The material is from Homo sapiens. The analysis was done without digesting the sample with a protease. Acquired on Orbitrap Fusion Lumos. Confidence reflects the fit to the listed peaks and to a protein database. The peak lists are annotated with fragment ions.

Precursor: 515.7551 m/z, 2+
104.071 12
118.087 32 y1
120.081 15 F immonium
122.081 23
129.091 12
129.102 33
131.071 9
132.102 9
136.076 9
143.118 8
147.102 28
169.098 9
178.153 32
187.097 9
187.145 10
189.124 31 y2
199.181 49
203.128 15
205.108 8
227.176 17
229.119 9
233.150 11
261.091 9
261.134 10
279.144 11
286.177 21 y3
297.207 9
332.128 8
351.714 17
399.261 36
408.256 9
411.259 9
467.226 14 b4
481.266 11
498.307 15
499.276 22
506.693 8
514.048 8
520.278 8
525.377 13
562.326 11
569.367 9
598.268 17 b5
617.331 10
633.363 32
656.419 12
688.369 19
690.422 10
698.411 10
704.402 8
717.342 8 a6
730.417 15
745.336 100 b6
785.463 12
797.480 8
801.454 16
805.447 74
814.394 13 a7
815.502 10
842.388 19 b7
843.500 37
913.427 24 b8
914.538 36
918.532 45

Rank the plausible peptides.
{"SLHEMFPAV": 0.99}
Probably co-isolated: ILDKYPLAV [z=2] - 227.176 is b2, 399.261 is y4, 562.326 is y5, 633.363 is b5, 690.422 is y6, 730.417 is b6, 805.447 is y7, 843.500 is b7, 914.538 is b8, 918.532 is y8